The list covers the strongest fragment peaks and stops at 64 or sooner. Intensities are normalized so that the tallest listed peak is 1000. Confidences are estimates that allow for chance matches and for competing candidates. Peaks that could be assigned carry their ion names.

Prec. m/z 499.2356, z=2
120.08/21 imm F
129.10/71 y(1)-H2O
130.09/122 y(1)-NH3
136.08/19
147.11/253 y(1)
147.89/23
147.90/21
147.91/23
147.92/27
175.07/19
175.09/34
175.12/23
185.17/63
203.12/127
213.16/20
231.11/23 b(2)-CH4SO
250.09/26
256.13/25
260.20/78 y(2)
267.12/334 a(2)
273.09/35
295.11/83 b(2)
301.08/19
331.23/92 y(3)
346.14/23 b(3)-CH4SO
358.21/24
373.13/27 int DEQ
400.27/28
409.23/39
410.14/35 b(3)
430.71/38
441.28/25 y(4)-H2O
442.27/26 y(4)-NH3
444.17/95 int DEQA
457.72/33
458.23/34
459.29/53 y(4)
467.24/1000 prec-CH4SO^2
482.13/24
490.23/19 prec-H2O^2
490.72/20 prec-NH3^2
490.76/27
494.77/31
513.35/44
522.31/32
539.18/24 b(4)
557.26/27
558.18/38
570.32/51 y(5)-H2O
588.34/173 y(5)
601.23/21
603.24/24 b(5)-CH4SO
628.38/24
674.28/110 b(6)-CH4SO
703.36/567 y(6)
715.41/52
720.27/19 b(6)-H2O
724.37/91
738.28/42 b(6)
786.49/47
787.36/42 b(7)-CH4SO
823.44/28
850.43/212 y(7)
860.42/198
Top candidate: M(ox)FDEQAIK
Certainty: almost certain
Other candidates: none in contention
Elemental formula: C43H68N10O15S | Theoretical neutral mass: 996.4586 Da | Precursor error: -2.0 ppm | Matched intensity: 73% | Observed mass: 996.457 Da | Residues the ladder does not order: none

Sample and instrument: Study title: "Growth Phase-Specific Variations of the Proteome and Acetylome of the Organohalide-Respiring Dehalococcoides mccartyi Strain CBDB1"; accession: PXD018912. The sample is from Dehalococcoides mccartyi CBDB1. The study examines how the proteome and the lysine acetylome of the organohalide-respiring bacterium Dehalococcoides mccartyi strain CBDB1 change across growth phases when it grows on 1,2,3-trichlorobenzene. Triplicate cultures were harvested in exponential and stationary phase. A second experiment also covered the inoculum and a control culture without electron acceptor, alongside transcript quantification of reductive dehalogenase genes. Sample conditions: strain: CBDB1; material: cells; medium: carbonate-buffered synthetic medium with acetate, hydrogen and 1,2,3-trichlorobenzene. Proteolysis was carried out with trypsin.